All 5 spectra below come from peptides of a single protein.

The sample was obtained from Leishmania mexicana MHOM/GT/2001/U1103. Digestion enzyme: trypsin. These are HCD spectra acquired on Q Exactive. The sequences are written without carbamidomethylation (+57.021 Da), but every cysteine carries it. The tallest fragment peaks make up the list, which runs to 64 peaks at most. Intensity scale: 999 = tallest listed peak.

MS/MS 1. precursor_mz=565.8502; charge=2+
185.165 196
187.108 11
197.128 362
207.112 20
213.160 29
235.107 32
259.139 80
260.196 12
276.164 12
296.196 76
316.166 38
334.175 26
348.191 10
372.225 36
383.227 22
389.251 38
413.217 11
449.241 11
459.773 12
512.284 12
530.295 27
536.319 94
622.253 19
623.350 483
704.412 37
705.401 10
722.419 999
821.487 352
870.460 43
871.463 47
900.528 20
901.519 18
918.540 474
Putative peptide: LVPVVSFITR
Estimated probability: 0.99
Matched peaks: 276.164 -> y2+ | 389.251 -> y3+ | 536.319 -> y4+ | 623.350 -> y5+ | 722.419 -> y6+ | 821.487 -> y7+ | 918.540 -> y8+ | 459.773 -> y8++ | 213.160 -> b2+ | 259.139 -> y2-NH3+ | 372.225 -> y3-NH3+ | 704.412 -> y6-H2O+ | 900.528 -> y8-H2O+ | 901.519 -> y8-NH3+ | 185.165 -> a2+ | 187.108 -> int. VS | 197.128 -> int. VP | 207.112 -> int. SF-CO | 235.107 -> int. SF | 296.196 -> int. VPV | 316.166 -> int. VSF-H2O | 334.175 -> int. VSF | 348.191 -> int. SFI | 383.227 -> int. PVVS | 449.241 -> int. SFIT | 530.295 -> int. PVVSF

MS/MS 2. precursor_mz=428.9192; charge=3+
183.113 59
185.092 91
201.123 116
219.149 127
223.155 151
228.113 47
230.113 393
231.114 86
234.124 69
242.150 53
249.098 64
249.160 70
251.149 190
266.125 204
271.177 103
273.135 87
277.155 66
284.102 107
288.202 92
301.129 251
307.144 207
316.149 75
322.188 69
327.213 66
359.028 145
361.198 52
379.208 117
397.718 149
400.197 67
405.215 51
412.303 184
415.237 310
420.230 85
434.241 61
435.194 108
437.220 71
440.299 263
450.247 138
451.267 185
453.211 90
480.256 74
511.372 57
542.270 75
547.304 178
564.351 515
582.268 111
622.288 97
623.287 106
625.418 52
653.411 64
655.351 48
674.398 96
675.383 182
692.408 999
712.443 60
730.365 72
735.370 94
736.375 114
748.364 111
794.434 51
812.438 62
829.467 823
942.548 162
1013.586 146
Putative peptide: ISAALHQLYLR
Estimated probability: 0.99
Matched peaks: 288.202 -> y2+ | 451.267 -> y3+ | 564.351 -> y4+ | 692.408 -> y5+ | 829.467 -> y6+ | 415.237 -> y6++ | 942.548 -> y7+ | 1013.586 -> y8+ | 201.123 -> b2+ | 271.177 -> y2-NH3+ | 434.241 -> y3-NH3+ | 675.383 -> y5-NH3+ | 812.438 -> y6-NH3+ | 183.113 -> b2-H2O+ | 547.304 -> b10-NH3++ | 223.155 -> int. LH-CO | 230.113 -> int. SAA | 242.150 -> int. QL | 249.160 -> int. LY-CO | 251.149 -> int. LH | 266.125 -> int. HQ | 277.155 -> int. LY | 322.188 -> int. ALH | 379.208 -> int. LHQ | 405.215 -> int. QLY | 450.247 -> int. ALHQ | 542.270 -> int. HQLY

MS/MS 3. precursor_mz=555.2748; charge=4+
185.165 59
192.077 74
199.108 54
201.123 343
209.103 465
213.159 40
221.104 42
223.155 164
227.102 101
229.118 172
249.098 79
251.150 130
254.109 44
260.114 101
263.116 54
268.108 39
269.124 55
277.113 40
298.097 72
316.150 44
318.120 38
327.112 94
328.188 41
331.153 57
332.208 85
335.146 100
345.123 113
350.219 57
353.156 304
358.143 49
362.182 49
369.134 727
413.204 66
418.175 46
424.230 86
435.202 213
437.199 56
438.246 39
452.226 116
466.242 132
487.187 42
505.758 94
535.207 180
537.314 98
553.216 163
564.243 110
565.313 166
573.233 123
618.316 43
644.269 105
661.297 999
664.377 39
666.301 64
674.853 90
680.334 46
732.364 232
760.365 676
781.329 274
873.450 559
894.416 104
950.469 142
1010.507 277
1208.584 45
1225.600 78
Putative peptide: AHCPSLDLVSQHIVPEMER
Estimated probability: 0.99
Matched peaks: 435.202 -> y3+ | 564.243 -> y4+ | 661.297 -> y5+ | 331.153 -> y5++ | 760.365 -> y6+ | 873.450 -> y7+ | 1010.507 -> y8+ | 505.758 -> y8++ | 1225.600 -> y10+ | 209.103 -> b2+ | 369.134 -> b3+ | 553.216 -> b5+ | 277.113 -> b5++ | 666.301 -> b6+ | 781.329 -> b7+ | 894.416 -> b8+ | 418.175 -> y3-NH3+ | 644.269 -> y5-NH3+ | 535.207 -> b5-H2O+ | 268.108 -> b5-H2O++ | 185.165 -> int. LV-CO | 199.108 -> int. PE-CO | 201.123 -> int. SL | 213.159 -> int. LV | 223.155 -> int. HI-CO | 227.102 -> int. PE | 229.118 -> int. LD | 251.150 -> int. HI | 298.097 -> int. HC | 316.150 -> int. SLD | 327.112 -> int. CPS-H2O | 328.188 -> int. DLV | 335.146 -> int. SQH-H2O | 345.123 -> int. CPS | 350.219 -> int. HIV | 353.156 -> int. SQH | 358.143 -> int. PEM | 413.204 -> int. PSLD | 452.226 -> int. VSQH | 466.242 -> int. SQHI | 487.187 -> int. PEME

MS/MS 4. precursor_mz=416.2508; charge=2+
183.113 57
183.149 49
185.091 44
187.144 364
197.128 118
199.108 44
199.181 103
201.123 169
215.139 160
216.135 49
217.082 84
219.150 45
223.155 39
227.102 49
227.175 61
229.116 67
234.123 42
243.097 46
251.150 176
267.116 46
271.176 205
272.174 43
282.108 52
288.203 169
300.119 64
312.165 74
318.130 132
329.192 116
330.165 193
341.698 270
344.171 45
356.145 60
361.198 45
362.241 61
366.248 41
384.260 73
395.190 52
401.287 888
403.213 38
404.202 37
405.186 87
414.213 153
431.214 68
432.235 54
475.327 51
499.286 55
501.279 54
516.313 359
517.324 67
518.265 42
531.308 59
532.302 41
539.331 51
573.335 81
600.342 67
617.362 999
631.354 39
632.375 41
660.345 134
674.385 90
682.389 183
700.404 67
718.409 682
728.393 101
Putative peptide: LTTDLIR
Estimated probability: 0.99
Matched peaks: 288.203 -> y2+ | 401.287 -> y3+ | 516.313 -> y4+ | 617.362 -> y5+ | 718.409 -> y6+ | 215.139 -> b2+ | 431.214 -> b4+ | 271.176 -> y2-NH3+ | 384.260 -> y3-NH3+ | 499.286 -> y4-NH3+ | 700.404 -> y6-H2O+ | 197.128 -> b2-H2O+ | 187.144 -> a2+ | 199.181 -> int. LI-CO | 201.123 -> int. DL-CO | 217.082 -> int. TD | 227.175 -> int. LI | 229.116 -> int. DL | 300.119 -> int. TTD-H2O | 318.130 -> int. TTD | 330.165 -> int. TDL

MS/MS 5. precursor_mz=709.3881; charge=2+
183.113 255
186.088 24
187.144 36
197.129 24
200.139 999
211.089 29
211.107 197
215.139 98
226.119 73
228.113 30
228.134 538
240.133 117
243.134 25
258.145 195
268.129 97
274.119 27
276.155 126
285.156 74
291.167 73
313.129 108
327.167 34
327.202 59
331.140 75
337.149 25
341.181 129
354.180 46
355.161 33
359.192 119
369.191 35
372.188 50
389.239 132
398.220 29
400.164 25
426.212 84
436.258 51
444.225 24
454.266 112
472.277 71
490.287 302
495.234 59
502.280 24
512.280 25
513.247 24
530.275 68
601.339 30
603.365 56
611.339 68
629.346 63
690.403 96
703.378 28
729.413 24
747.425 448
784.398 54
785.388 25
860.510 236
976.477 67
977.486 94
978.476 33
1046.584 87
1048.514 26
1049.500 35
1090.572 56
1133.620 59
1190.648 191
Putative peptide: NLGSWLGSITLEK
Estimated probability: 0.99
Matched peaks: 276.155 -> y2+ | 389.239 -> y3+ | 490.287 -> y4+ | 603.365 -> y5+ | 690.403 -> y6+ | 747.425 -> y7+ | 860.510 -> y8+ | 1046.584 -> y9+ | 1133.620 -> y10+ | 1190.648 -> y11+ | 228.134 -> b2+ | 285.156 -> b3+ | 372.188 -> b4+ | 258.145 -> y2-H2O+ | 472.277 -> y4-H2O+ | 729.413 -> y7-H2O+ | 211.107 -> b2-NH3+ | 268.129 -> b3-NH3+ | 354.180 -> b4-H2O+ | 355.161 -> b4-NH3+ | 200.139 -> a2+ | 187.144 -> int. IT-CO | 197.129 -> int. IT-H2O | 215.139 -> int. IT | 243.134 -> int. LE | 274.119 -> int. SW | 313.129 -> int. GSW-H2O | 331.140 -> int. GSW | 359.192 -> int. GSIT | 444.225 -> int. LGSW

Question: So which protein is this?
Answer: CCR4-NOT transcription complex subunit 1 (LMXM_21_0800, E9AV48).